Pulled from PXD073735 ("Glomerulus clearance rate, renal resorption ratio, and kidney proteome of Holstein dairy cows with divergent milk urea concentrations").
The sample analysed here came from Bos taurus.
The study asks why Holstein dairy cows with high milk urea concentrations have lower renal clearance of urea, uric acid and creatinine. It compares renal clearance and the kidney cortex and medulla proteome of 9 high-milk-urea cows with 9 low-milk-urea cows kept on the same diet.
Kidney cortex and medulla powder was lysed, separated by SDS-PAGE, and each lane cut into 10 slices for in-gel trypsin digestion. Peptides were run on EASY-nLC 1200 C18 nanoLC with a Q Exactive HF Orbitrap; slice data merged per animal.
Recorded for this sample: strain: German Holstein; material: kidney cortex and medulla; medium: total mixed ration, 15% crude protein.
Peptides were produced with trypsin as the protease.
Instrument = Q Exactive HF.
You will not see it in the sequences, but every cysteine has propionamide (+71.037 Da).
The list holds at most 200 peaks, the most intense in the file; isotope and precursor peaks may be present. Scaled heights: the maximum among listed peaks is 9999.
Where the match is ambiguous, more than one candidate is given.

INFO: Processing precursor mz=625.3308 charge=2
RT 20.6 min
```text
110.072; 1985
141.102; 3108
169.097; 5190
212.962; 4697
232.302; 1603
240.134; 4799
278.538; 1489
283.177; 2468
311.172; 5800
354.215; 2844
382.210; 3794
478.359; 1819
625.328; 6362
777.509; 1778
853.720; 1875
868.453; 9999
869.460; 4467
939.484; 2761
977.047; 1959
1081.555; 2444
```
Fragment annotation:
y9	868.45
y10 +A	939.48
y12 +AA	1081.56
b2 +AP	169.10
b3 +A	240.13
b4 +A	311.17
b5 +A	382.21
y3-H2O	283.18
a2	141.10
a5	354.22
parent^2	625.33
y9 13C	869.46
Putative peptide: APAAAPTQGPSPGK 0.90
Modified residues: none
Matched intensity: 76%
Observed mass: 1248.647 Da
Order taken from the database: A1-P2, P6-K14